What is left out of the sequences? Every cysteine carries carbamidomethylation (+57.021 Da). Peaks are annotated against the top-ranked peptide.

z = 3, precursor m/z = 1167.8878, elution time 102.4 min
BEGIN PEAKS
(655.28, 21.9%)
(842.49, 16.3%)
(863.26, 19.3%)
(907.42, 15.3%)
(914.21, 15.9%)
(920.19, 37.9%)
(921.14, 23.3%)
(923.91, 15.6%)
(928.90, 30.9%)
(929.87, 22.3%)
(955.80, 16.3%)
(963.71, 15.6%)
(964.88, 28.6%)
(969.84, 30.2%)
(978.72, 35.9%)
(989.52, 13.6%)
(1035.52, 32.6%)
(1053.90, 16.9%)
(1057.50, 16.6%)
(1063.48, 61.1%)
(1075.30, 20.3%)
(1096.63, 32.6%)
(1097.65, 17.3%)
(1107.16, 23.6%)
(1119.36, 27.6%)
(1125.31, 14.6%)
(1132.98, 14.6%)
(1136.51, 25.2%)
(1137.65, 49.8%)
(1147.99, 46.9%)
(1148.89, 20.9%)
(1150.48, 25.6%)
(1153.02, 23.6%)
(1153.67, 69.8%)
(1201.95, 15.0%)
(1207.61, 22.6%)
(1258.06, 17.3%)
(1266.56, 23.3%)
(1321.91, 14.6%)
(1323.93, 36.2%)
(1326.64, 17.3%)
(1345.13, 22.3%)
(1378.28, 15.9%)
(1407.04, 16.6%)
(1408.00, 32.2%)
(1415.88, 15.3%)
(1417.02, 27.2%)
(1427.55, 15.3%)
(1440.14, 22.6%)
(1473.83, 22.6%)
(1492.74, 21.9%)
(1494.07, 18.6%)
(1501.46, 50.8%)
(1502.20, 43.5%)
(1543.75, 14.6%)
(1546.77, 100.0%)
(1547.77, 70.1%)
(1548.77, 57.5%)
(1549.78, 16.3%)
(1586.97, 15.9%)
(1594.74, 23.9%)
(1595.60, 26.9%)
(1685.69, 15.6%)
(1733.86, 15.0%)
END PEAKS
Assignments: {"1546.77": "y12", "1547.77": "y12 M+1", "1063.48": "y26(3+)", "1501.46": "y25(2+)", "1147.99": "b20(2+)", "920.19": "b16-18(2+)", "978.72": "b17(2+)", "1096.63": "y27(3+) or y18(2+)", "928.90": "b16(2+)", "1136.51": "y8", "1594.74": "y26(2+)", "1266.56": "y21(2+)", "1207.61": "y9", "842.49": "y6", "1378.28": "b24-18(2+)", "923.91": "y15(2+)", "1321.91": "b23-18(2+)", "989.52": "y7"}
Rank 1: NTVWGLWNEGNLFSLSVPELAFFLQEHCR and a potassium ion in place of a proton (+37.956 Da), position not fixed by the fragments
Assignment confidence: 0.40

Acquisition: The sample comes from Trypanosoma brucei brucei TREU927. Sample details: strain: TREU927; material: affinity-purified mitoribosomal small subunit assembly intermediate. Cleavage enzyme: trypsin. Data acquired on LTQ Orbitrap Elite. Fragment tolerance: 0.5 m/z.